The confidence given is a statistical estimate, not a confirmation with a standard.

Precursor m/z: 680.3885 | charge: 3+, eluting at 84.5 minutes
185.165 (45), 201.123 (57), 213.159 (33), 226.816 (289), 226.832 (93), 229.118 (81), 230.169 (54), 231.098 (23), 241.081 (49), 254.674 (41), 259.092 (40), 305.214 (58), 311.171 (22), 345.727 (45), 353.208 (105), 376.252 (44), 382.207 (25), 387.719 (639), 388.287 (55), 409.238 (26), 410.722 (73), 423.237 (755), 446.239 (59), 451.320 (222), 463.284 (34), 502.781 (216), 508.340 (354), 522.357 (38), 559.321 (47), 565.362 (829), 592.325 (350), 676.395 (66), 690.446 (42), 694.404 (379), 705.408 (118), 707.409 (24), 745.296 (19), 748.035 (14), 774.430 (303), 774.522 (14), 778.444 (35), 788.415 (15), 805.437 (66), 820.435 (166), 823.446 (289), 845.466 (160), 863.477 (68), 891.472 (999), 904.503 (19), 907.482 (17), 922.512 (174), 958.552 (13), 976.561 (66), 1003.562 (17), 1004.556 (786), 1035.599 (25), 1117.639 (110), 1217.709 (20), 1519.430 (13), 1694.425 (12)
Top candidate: (tmtpro)-ASEIS(fo)ALIVEEGGK(tmtpro)
Reliability: probable, 90%
Not ruled out: none close
Chemical formula: C77[13C]14H153N17[15N]4O30; Calculated monoisotopic mass: 2038.1443 Da; Explained intensity: 63%; Precursor neutral mass: 2038.144 Da; Residues whose order the peaks leave open: none
What each peak is:
451.320: y1
508.340: y2
254.674: y2^2
565.362: y3
694.404: y4
823.446: y5
922.512: y6
1035.599: y7
376.252: b1
463.284: b2
592.325: b3
705.408: b4
820.435: b5
891.472: b6
1004.556: b7
1117.639: b8
676.395: y4-18
805.437: y5-18
904.503: y6-18
863.477: a6
976.561: a7
185.165: int IV-28
201.123: int IS(fo)-28
213.159: int IV
229.118: int IS(fo)
231.098: int EE-28
241.081: int EE-18
259.092: int EE
305.214: cleaved tag

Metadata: Cleaved with trypsin. The data come from Orbitrap Fusion Lumos.